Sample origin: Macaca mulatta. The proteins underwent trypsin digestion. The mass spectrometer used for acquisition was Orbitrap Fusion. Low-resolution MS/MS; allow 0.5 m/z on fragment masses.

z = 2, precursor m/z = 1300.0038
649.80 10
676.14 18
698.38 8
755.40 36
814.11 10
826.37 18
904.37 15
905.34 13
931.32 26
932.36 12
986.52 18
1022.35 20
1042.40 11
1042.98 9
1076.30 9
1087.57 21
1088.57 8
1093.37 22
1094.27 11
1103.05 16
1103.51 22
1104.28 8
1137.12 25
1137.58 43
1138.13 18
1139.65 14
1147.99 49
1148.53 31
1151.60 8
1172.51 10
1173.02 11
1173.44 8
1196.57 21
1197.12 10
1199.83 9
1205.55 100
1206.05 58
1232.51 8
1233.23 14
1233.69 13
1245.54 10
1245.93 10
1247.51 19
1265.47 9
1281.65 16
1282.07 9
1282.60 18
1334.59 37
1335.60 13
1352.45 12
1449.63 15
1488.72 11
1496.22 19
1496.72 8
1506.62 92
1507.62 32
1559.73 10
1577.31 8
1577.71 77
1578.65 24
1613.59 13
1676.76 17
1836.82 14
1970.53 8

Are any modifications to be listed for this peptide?
Yes; acetylation on the N-terminus, oxidation on M1, carbamidomethylation on C5, carbamidomethylation on C7, carbamidomethylation on C13, carbamidomethylation on C15, carbamidomethylation on C19 and a TMTpro tag on K20.

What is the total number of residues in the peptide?
Residue count: 20.

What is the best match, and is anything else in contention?
[+42.0106]-M[+15.9949]DPNC[+57.0215]SC[+57.0215]VAGDSC[+57.0215]TC[+57.0215]AGSC[+57.0215]K[+304.2071] (secure, 99%)

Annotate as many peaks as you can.
698.38 (y3), 755.40 (y4), 826.37 (y5), 986.52 (y6), 1087.57 (y7), 1247.51 (y8), 1334.59 (y9), 1449.63 (y10), 1506.62 (y11), 1577.71 (y12), 1676.76 (y13), 1836.82 (y14), 1042.40 (y16^2+), 1147.99 (y18^2+), 1205.55 (y19^2+), 676.14 (b5), 1022.35 (b8), 1093.37 (b9), 1265.47 (b11), 1352.45 (b12), 1613.59 (b14), 1076.30 (b9-NH3), 1088.57 (y7 isotope), 1094.27 (b9 isotope), 1335.60 (y9 isotope), 1507.62 (y11 isotope), 1578.65 (y12 isotope)

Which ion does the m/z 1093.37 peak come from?
m/z 1093.37 represents b9, namely the first 9 residues (MDPNCSCVA), charge 1+.

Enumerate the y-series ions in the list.
y3, y4, y5, y6, y7, y8, y9, y10, y11, y12, y13, y14, y16, y18 and y19.

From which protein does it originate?
Metallothionein 2A (MT2A, A0A5F7ZGU8), residues 102 to 121; the same sequence is also encoded elsewhere (other genes: 1).

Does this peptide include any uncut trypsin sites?
Zero.